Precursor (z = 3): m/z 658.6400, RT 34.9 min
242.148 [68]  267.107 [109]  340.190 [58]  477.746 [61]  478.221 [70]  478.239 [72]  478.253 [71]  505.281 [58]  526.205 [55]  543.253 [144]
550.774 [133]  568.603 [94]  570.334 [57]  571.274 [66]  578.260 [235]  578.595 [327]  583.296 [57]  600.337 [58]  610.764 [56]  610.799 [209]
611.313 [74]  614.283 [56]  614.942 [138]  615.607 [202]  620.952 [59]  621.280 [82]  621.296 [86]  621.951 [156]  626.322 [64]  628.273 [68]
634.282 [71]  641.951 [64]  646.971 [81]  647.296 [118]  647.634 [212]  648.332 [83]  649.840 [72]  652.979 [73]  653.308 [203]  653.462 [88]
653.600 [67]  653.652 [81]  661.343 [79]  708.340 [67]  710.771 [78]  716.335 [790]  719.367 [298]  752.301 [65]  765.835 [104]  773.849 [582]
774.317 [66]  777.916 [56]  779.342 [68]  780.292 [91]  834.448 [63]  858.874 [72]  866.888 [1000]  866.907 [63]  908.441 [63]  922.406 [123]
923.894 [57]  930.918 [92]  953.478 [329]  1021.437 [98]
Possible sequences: {"LQWDPDHEPHGESTLGR": "very likely"}
Chemical formula: C85H124N26O29; Monoisotopic mass: 1972.9028 Da; Precursor error: -2.3 ppm; Cleavages seen: 6 of 16; Measured neutral mass: 1972.898 Da
Assigned peaks: 719.367 is y7, 953.478 is y9, 716.335 is y13(2+), 773.849 is y14(2+), 866.888 is y15(2+), 578.260 is y15(3+), 930.918 is y16(2+), 242.148 is b2, 543.253 is b4, 1021.437 is b8, 628.273 is b10(2+), 922.406 is y16-NH3(2+), 267.107 is int(HE), 578.595 is y15(3+) iso1

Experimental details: Source species: Adineta vaga. Conditions of this sample: material: whole animal soluble protein extract. The enzyme used for digestion was trypsin. These spectra were measured on timsTOF Pro.